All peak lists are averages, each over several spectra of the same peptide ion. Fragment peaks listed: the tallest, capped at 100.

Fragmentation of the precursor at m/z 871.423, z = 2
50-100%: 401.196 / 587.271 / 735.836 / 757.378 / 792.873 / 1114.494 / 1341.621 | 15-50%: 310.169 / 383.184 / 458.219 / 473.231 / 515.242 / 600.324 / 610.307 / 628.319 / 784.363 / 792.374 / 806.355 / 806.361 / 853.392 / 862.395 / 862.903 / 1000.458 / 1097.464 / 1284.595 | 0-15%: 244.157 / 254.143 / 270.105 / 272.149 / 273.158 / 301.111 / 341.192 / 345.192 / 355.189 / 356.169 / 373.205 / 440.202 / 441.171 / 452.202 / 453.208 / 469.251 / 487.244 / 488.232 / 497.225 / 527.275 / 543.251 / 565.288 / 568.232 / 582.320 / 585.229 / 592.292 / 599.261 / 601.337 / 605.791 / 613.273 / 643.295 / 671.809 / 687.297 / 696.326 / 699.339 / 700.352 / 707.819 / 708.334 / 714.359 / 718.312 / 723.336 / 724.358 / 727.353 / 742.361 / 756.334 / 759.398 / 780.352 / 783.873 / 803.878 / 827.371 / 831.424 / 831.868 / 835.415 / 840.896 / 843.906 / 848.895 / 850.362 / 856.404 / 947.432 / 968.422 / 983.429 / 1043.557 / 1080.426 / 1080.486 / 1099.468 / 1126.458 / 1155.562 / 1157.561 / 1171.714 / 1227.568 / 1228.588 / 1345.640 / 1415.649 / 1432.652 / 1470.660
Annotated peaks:
m/z 310.169: y2 +YK
m/z 473.231: y3 +Y
m/z 587.271: y4 +N
m/z 700.352: y5 +I
m/z 757.378: y6 +G
m/z 1000.458: y8 +QD
m/z 1114.494: y9 +N
m/z 1227.568: y10 +I
m/z 1284.595: y11 +G
m/z 1341.621: y12 +G
m/z 1470.660: y13 +E
m/z 735.836: y13^2+
m/z 792.374: y14^2+ +L
m/z 401.196: b4
m/z 458.219: b5 +G
m/z 515.242: b6 +G
m/z 628.319: b7 +I
m/z 742.361: b8 +N
m/z 1155.562: b12
m/z 1432.652: b14 +NY
m/z 983.429: y8-NH3
m/z 1097.464: y9-NH3
m/z 605.791: y10-NH3^2+
m/z 783.873: y14-NH3^2+
m/z 254.143: b3-H2O
m/z 383.184: b4-H2O
m/z 440.202: b5-H2O
m/z 497.225: b6-H2O
m/z 610.307: b7-H2O
m/z 724.358: b8-H2O
m/z 853.392: b9-NH3
m/z 968.422: b10-NH3
m/z 244.157: a3
m/z 373.205: a4
m/z 487.244: a6
m/z 600.324: a7
m/z 714.359: a8
m/z 862.395: precursor-H2O^2+
m/z 862.903: precursor-NH3^2+
m/z 301.111: internal QDG
m/z 441.171: internal NYY
m/z 601.337: a7 M+1
m/z 792.873: y14^2+ M+1
m/z 1228.588: y10 M+1
Peptide candidates:
#1 GTLEGGINQDGINYYK (99%)
Modifications: none
Share of listed intensity explained: 72%

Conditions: Source organism: Zea mays. The data were collected using CID fragmentation.